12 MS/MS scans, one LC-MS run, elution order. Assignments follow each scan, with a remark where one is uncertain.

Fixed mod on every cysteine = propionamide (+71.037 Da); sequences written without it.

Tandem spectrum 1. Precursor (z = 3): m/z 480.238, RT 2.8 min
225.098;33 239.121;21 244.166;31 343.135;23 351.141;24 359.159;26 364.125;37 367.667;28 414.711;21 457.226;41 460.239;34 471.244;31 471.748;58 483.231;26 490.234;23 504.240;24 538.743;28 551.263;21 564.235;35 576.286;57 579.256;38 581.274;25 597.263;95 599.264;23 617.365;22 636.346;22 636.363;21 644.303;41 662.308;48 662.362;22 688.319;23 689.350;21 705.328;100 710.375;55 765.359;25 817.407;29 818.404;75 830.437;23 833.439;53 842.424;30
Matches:
1. HSLGSDHSSVSTPK - fairly high
Modified residues: none
Formula: C59H95N19O23
Explained intensity: 19%
From protein: Regulator of G-protein signaling 12 (RGS12, O14924)
Organism: Homo sapiens
Order taken from the database: H1-S2, G4-D6, S8-T12, P13-K14
Annotation:
225.10,b2
244.17,y2
367.67,b7^2
538.74,b11-H2O^2
551.26,y11^2
579.26,b6-H2O
597.26,b6

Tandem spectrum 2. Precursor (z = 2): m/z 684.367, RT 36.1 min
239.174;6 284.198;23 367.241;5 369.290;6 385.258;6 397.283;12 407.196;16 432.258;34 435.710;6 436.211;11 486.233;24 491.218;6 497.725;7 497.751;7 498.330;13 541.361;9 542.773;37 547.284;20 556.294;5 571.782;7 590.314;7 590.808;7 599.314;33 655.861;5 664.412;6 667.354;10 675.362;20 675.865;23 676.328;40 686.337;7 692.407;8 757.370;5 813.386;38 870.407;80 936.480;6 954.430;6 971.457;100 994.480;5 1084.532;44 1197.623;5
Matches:
1. GLLLTGHEDGTVR - high
Modified residues: none
Formula: C58H98N18O20
Explained intensity: 86%
From protein: Lethal(2) giant larvae protein homolog 1 (LLGL1, Q15334)
Organism: Homo sapiens
Order taken from the database: G10-R13
Annotation:
284.20,b3
369.29,a4
397.28,b4
407.20,y7^2
432.26,y4
435.71,y8^2
486.23,y9^2
498.33,b5
542.77,y10^2
547.28,y5
590.31,y11-H2O^2
590.81,y11-NH3^2
599.31,y11^2
655.86,y12^2
664.41,a7
675.36,precursor-H2O^2
675.87,precursor-H2O^2+i
676.33,y6
692.41,b7
813.39,y7
870.41,y8
936.48,b9
954.43,y9-NH3
971.46,y9
1084.53,y10
1197.62,y11

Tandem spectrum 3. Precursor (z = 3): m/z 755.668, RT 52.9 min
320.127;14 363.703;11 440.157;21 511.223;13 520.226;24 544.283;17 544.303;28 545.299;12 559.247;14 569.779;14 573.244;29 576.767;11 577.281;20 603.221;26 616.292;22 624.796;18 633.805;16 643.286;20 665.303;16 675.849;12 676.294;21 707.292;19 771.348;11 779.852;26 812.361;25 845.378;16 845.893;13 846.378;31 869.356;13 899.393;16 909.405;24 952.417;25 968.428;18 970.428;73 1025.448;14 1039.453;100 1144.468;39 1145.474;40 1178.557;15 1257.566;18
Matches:
1. GFDQQMSSM(ox)VIEHMASHGTR - medium
2. GFDQQM(ox)SSMVIEHMASHGTR - very low
3. GFDQQMSSMVIEHM(ox)ASHGTR - very low
From protein: Thioredoxin reductase 2, mitochondrial (TXNRD2, Q9NNW7)
Organism: Homo sapiens
Annotation (best match):
320.13,b3
569.78,y10^2
707.29,b6
771.35,y14-NH3^2
779.85,y14^2
845.38,y15^2
909.41,y16^2
1025.45,y9

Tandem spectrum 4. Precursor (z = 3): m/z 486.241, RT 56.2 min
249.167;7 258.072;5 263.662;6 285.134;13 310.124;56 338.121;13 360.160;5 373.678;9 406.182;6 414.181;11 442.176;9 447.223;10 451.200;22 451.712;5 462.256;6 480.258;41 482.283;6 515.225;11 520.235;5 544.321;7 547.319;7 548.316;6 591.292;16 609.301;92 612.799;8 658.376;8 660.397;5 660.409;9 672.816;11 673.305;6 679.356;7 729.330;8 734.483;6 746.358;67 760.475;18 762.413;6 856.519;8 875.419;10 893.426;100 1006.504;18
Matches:
1. ICYIFHETFGR - high
Modified residues: only the fixed ones
Formula: C68H97N17O17S
Explained intensity: 62%
From protein: Dynamin-1-like protein (DNM1L, O00429)
Organism: Homo sapiens
Order taken from the database: I1-Y3, T8-R11
Annotation:
285.13,internal-FH
373.68,y6^2
447.22,y7^2
451.20,b3
480.26,y4
515.23,internal-FHET
591.29,y5-H2O
609.30,y5
729.33,y6-NH3
746.36,y6
875.42,y7-H2O
893.43,y7
1006.50,y8

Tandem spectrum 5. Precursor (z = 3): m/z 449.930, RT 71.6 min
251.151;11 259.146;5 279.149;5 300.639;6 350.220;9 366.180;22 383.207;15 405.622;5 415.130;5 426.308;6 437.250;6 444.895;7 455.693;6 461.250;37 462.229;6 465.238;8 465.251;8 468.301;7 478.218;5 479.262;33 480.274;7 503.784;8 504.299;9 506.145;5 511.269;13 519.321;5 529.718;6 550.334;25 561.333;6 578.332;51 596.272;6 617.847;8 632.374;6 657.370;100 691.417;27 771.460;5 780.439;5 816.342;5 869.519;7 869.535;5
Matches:
1. LDLHVIPVWQK - high
Modified residues: none
Formula: C65H102N16O15
Explained intensity: 64%
From protein: Neuroendocrine convertase 1 (PCSK1, P29120)
Organism: Homo sapiens
Order taken from the database: D2-H4, P7-V8, W9-K11
Annotation:
251.15,internal-LH
350.22,internal-LHV
383.21,internal-PVW
461.25,y3
479.26,b4
511.27,internal-PVWQ
550.33,a5
578.33,b5
617.85,y10^2
657.37,y5
691.42,b6
869.52,y7

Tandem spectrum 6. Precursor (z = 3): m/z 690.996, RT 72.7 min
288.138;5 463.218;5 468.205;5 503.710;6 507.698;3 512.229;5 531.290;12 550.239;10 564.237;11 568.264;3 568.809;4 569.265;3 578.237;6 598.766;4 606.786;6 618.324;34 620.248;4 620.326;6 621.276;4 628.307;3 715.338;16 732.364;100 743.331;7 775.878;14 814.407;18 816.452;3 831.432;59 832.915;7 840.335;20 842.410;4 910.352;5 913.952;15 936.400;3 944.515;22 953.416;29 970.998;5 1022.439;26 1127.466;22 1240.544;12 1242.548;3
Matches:
1. GYGHYFDLCLVNSNLER - high
Modified residues: only the fixed ones
Formula: C92H135N25O28S
Explained intensity: 72%
From protein: MAGUK p55 subfamily member 2 (MPP2, Q14168)
Organism: Homo sapiens
Order taken from the database: G1-Y5, F6-D7, N14-R17
Annotation:
288.14,internal-LC
468.21,b8-H2O^2
531.29,y4
550.24,a5
564.24,b9^2
578.24,b5
618.32,y5
715.34,y6-NH3
732.36,y6
814.41,y7-NH3
831.43,y7
840.34,b7
944.52,y8
953.42,b8
1127.47,b9
1240.54,b10

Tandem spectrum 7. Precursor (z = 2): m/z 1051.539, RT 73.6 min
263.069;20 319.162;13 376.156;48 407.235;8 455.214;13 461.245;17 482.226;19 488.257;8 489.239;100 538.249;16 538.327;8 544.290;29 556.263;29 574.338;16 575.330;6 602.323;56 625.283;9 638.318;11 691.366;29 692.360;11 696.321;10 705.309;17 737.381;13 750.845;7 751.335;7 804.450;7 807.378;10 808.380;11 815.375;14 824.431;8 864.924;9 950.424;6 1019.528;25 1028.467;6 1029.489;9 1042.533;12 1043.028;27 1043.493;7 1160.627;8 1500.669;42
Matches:
1. (pyro)-QTEITSATQNQLLFHM(ox)LK - fairly high
Modified residues: cyclisation to pyroglutamate on the N-terminus and oxidation on M16
Formula: C92H148N24O30S
Explained intensity: 29%
From protein: Kinesin-like protein KIF21A (KIF21A, Q7Z4S6)
Organism: Homo sapiens
Order taken from the database: Q1-I4, S6-T8, Q9-L12, M16-K18
Annotation:
407.24,y3
455.21,b4
538.25,b5-H2O
544.29,y4
556.26,b5
625.28,b6-H2O
691.37,y5
696.32,b7-H2O
804.45,y6
815.38,b8
824.43,y14^2
1042.53,precursor-H2O^2
1043.03,precursor-NH3^2

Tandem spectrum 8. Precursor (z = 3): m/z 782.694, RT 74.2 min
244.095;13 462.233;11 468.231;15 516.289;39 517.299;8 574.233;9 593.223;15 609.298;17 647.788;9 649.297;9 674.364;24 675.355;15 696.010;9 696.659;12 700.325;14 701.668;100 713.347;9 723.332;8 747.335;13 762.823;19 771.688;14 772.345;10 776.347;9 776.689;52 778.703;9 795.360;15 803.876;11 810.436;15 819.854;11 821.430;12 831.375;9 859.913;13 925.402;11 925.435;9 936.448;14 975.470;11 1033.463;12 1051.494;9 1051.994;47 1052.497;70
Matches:
1. QDPGTELLHCENEDLICFK - low
Annotation:
244.10,b2
468.23,y3
647.79,b11^2
701.67,y17^3
723.33,b7-H2O
776.69,precursor-H2O^3
859.91,y13^2
1051.99,y17^2
1052.50,y8

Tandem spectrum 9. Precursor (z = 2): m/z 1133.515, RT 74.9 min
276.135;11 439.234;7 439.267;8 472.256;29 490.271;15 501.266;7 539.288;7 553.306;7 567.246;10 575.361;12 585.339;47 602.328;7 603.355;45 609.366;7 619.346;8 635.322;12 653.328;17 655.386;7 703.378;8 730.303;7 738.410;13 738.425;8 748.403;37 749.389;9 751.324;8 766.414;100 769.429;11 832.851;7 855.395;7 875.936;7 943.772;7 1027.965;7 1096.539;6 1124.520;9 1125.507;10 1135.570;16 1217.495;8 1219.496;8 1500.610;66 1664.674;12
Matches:
1. FQLTLYPDATEGEAYADM(ox)SK - fairly high
Modified residues: oxidation on M18
Formula: C100H148N22O36S
Explained intensity: 65%
From protein: Intermembrane lipid transfer protein VPS13C (VPS13C, Q709C8)
Organism: Homo sapiens
Order taken from the database: F1-Q2, L3-T4, P7-A9, T10-A14, A16-K20
Annotation:
276.14,b2
472.26,b4-H2O
490.27,b4
567.25,y5
575.36,a5
585.34,b5-H2O
603.36,b5
730.30,y6
738.43,a6
748.40,b6-H2O
749.39,b6-NH3
766.41,b6
1124.52,precursor-H2O^2
1217.50,y11
1500.61,y14

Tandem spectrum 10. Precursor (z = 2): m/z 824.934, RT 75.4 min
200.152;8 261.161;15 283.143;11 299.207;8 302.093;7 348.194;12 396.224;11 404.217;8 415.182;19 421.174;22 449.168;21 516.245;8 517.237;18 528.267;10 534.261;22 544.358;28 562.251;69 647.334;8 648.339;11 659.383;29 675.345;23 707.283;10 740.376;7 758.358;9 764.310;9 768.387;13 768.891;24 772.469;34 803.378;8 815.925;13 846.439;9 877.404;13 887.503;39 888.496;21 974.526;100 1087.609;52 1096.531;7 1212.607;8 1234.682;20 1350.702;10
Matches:
1. IGEDFISDLDQLRK - high
Modified residues: none
Formula: C72H117N19O25
Explained intensity: 67%
From protein: Glycogen phosphorylase, muscle form (PYGM, P11217)
Organism: Homo sapiens
Order taken from the database: G2-D4, Q11-K14
Annotation:
261.16,internal-FI
348.19,internal-FIS
415.18,b4
449.17,internal-GEDF
544.36,y4
562.25,b5
659.38,y5
675.35,b6
768.39,y13^2
768.89,y13^2+i
772.47,y6
815.93,precursor-H2O^2
877.40,b8
887.50,y7
974.53,y8
1087.61,y9
1234.68,y10

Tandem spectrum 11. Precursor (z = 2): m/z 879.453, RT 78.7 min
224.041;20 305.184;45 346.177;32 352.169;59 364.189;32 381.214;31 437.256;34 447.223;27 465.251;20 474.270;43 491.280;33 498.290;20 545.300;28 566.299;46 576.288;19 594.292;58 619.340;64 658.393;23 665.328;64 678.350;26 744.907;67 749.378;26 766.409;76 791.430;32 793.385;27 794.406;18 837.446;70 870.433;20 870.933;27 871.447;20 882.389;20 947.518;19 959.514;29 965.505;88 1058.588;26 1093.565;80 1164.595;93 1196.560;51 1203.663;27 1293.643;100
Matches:
1. VYTVVDEM(ox)FLAGEIR - fairly high
Modified residues: oxidation on M8
Formula: C79H124N18O25S
Explained intensity: 13%
From protein: AP-2 complex subunit sigma (AP2S1, P53680)
Organism: Homo sapiens
Order taken from the database: V1-T3, D6-F9, L10-A11, G12-R15
Annotation:
346.18,b3-H2O
364.19,b3
474.27,y4
658.39,y6
870.93,precursor-NH3^2
1196.56,y10

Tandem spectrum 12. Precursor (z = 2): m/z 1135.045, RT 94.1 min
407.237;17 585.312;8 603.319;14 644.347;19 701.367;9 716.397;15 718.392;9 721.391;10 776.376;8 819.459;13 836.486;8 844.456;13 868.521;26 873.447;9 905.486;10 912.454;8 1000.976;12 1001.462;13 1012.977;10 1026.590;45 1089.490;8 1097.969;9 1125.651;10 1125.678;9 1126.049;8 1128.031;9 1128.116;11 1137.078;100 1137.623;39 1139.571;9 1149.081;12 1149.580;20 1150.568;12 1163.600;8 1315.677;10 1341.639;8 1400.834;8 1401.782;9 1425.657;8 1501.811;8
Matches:
1. LGDGLFLQCCEEVAELYPK - low
Annotation:
603.32,b6
716.40,b7
819.46,y7
844.46,b8
1126.05,precursor-H2O^2

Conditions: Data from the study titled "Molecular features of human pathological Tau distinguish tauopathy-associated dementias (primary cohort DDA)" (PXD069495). Taxonomy: Homo sapiens. Recorded for this sample: material: cerebral cortex; clinical group: chronic traumatic encephalopathy; extract: sarkosyl-insoluble fraction. The sample was digested using trypsin. Measurements were performed with timsTOF Pro as the instrument.